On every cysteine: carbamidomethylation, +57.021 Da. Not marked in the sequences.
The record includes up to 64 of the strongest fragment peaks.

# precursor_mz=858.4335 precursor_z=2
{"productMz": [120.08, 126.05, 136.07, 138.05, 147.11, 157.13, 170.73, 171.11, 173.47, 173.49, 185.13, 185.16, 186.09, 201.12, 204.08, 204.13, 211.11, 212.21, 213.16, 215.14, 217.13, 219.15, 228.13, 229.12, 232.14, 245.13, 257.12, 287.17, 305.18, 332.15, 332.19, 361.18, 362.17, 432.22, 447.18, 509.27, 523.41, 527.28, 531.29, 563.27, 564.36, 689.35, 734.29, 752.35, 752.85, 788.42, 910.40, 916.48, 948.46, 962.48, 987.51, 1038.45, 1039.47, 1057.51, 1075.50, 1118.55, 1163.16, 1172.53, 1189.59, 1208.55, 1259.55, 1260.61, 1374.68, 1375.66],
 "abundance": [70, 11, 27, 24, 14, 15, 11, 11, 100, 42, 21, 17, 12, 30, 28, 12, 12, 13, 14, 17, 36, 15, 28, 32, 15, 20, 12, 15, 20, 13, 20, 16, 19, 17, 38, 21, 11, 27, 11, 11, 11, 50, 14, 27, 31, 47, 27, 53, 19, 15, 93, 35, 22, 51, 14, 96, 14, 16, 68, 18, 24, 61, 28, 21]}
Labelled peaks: 232.14 (y2); 361.18 (y3); 432.22 (y4); 531.29 (y5); 689.35 (y7); 788.42 (y8); 916.48 (y9); 987.51 (y10); 1118.55 (y11); 1189.59 (y12); 1260.61 (y13); 1374.68 (y14); 229.12 (b2); 527.28 (b5); 211.11 (b2-H2O); 509.27 (b5-H2O); 201.12 (a2); 257.12 (int(NAA))
Interpretation: EVINAAMAQVSAVAEGR (0.90)
Modifications: none | Calculated monoisotopic mass: 1714.8672 Da | Precursor error: -8.6 ppm | Species: Labeo rohita | Measured neutral mass: 1714.852 Da | Residues the ladder does not order: E1-V2, S11-A12, G16-R17

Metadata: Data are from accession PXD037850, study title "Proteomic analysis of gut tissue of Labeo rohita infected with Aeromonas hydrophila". Source organism: Labeo rohita. Conditions of this sample: material: intestine tissue; treatment: vehicle (PBS injection); time: 48 hours post infection. Proteolytic enzyme: trypsin. Spectra were recorded on Orbitrap Fusion using HCD fragmentation.